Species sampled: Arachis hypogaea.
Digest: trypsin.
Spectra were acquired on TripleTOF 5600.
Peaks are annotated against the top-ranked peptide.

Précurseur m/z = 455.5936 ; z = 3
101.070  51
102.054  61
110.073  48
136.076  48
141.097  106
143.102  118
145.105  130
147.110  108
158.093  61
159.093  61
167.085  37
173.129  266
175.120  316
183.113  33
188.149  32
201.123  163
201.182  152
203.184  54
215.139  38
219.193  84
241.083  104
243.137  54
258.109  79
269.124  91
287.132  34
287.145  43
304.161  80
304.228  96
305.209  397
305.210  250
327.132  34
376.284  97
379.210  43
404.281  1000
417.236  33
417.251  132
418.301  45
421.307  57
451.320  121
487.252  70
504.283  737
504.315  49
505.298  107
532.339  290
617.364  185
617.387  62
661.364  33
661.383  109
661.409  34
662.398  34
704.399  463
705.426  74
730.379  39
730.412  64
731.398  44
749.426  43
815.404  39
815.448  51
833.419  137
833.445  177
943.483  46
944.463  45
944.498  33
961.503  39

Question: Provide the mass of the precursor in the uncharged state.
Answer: 1363.759 Da, the result of (m/z minus 1.00728) times 3.

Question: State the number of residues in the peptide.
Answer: 9 residues in total.

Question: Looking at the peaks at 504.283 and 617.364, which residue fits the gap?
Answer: The separation is 113.081, consistent with leucine or isoleucine (L/I) at residue mass 113.084.

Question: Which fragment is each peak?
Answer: 101.070: imm Q, 102.054: imm E, 158.093: y1-NH3, 173.129: int. SL-CO, 175.120: y1, 183.113: int. SL-H2O, 201.123: int. SL, 215.139: int. LE-CO, 243.137: int. LE, 258.109: int. QE, 287.132: y2-NH3, 304.161: y2, 376.284: a1, 404.281: b1, 417.251: y3, 487.252: y4-NH3, 504.283: y4, 532.339: b2, 617.364: y5, 661.383: b3, 704.399: y6, 730.412: b4-H2O, 731.398: b4-NH3, 833.445: y7, 943.483: y8-H2O, 944.463: y8-NH3, 961.503: y8

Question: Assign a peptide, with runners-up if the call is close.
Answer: [iTRAQ8plex]-VQESLSLER
P(correct): 0.99
Runners-up: none

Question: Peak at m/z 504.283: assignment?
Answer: m/z 504.283 is identified as y4, representing the last 4 residues (SLER), charge 1+.

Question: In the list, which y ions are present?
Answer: y1, y2, y3, y4, y5, y6, y7 and y8.